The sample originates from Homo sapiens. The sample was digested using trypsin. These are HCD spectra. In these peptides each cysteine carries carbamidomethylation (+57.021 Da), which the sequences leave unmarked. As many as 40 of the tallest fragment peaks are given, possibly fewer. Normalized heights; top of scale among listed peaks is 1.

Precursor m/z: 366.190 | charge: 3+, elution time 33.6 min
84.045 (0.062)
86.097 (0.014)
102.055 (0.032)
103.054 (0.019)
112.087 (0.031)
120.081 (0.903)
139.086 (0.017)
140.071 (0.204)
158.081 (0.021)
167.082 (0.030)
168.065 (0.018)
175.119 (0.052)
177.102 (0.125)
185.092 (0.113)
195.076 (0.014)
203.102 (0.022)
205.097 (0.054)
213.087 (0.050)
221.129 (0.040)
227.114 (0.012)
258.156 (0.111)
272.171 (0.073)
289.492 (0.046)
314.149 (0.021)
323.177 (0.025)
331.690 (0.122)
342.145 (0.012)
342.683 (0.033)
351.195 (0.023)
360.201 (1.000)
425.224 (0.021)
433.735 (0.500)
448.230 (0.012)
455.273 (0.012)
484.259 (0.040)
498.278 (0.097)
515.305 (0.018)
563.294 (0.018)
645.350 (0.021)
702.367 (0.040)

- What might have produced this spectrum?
  ETFGFSRPR (99%)

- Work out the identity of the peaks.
    175.119 y1
  272.171 y2
  515.305 y4
  258.156 y4(2+)
  331.690 y5(2+)
  360.201 y6(2+)
  433.735 y7(2+)
  289.492 y7(3+)
  484.259 y8(2+)
  498.278 y4-NH3
  645.350 y5-NH3
  323.177 y5-NH3(2+)
  702.367 y6-NH3
  351.195 y6-H2O(2+)
  425.224 y7-NH3(2+)
  213.087 b2-H2O
  102.055 a1
  203.102 a2
  177.102 FG-CO internal
  205.097 FG internal
  448.230 GFSR internal
  84.045 imm. E-H2O
  112.087 imm. R-NH3
  120.081 imm. F